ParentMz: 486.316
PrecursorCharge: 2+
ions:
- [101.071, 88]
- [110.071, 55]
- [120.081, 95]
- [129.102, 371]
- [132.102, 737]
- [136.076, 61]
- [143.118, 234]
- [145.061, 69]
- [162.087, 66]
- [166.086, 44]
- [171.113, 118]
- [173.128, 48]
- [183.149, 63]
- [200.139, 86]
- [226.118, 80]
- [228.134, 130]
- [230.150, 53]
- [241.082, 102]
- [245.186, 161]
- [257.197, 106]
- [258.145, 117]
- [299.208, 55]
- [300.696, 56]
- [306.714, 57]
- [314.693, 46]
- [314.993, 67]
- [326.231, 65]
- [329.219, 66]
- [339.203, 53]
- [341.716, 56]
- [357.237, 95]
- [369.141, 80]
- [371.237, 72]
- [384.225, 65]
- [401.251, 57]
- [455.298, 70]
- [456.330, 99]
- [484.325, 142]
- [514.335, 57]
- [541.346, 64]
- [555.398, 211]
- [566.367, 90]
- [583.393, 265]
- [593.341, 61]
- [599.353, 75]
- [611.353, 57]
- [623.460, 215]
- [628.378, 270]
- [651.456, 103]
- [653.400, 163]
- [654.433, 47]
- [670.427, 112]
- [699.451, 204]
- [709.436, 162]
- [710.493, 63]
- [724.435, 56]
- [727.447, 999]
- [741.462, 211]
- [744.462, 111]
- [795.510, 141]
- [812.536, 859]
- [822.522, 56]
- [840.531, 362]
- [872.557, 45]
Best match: KKNLVSGIL
Match confidence: 98%
Lower-ranked matches: -
Elemental formula: C44H82N12O12 | Theoretical neutral mass: 970.6175 Da | Bond coverage: 7 of 8 | Neutral mass: 970.617 Da | Order taken from the database: none
Explained peaks: 132.102 is y(1), 245.186 is y(2), 257.197 is b(2), 258.145 is int. SGI, 371.237 is b(3), 455.298 is int. KNLV, 456.330 is a(4), 484.325 is b(4), 555.398 is a(5), 566.367 is b(5)-NH3, 583.393 is b(5), 653.400 is b(6)-NH3, 670.427 is b(6), 699.451 is a(7), 709.436 is b(7)-H2O, 727.447 is b(7), 812.536 is a(8), 822.522 is b(8)-H2O, 840.531 is b(8)

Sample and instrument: Taxonomy: Caenorhabditis elegans. Sample details: strain: syp-4::ha(ie29); gfp::cosa-1(meIs8); genotype: HA-tagged SYP-4, GFP-tagged COSA-1; material: meiotic nuclei from germline; time: young adult (48 hours after L1); medium: peptone-enriched nematode growth medium with E. coli OP50; treatment: bait: anti-HA antibody (SYP-4::HA); extract: anti-HA immunoprecipitation, in-gel digestion. The protease used was chymotrypsin.